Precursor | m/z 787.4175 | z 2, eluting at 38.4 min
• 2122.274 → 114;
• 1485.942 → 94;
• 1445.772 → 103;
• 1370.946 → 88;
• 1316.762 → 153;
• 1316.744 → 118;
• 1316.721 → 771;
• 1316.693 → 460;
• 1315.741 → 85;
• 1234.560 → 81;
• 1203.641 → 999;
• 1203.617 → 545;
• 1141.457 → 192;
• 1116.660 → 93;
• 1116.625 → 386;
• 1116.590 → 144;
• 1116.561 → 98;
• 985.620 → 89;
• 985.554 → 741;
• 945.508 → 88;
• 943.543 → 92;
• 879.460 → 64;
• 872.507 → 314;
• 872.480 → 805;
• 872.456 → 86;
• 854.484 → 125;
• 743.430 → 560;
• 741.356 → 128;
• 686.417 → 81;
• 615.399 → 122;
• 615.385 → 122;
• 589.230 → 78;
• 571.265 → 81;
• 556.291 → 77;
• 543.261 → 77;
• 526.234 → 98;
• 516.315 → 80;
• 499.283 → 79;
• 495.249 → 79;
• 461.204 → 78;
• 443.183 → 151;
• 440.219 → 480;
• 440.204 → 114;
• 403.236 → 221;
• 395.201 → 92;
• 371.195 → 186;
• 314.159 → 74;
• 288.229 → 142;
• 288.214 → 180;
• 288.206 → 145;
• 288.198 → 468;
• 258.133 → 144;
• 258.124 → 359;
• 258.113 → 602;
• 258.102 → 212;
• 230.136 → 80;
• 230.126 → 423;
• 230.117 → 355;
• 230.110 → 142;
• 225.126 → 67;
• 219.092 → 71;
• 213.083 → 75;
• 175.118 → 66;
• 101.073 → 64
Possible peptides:
1) [+57.0215]-AEISMLEGAVLDIR, probability 0.75
2) AE[+57.0215]ISMLEGAVLDIR, probability 0.15
Taxon: Schistosoma japonicum
Observed mass: 1572.820 Da
Assigned peaks for the first candidate: y1 = 175.118 | a2 = 230.117 | b2 = 258.113 | y2 = 288.206 | b3 = 371.195 | y3 = 403.236 | b4-H2O = 440.219 | internal EISM = 461.204 | y4-NH3 = 499.283 | y4 = 516.315 | b5-H2O = 571.265 | y5 = 615.385 | y6 = 686.417 | y7 = 743.430 | y8-H2O = 854.484 | y8 = 872.480 | y9 = 985.554 | y10 = 1116.625 | y11 = 1203.641 | y12 = 1316.721 | y13 = 1445.772

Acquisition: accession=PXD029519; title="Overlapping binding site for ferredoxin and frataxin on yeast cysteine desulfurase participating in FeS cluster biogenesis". Species listed for the study: Escherichia coli and Saccharomyces cerevisiae. Conditions of this sample: extract: in-gel trypsin digest. The proteins had been digested by trypsin. The instrument was TripleTOF 5600.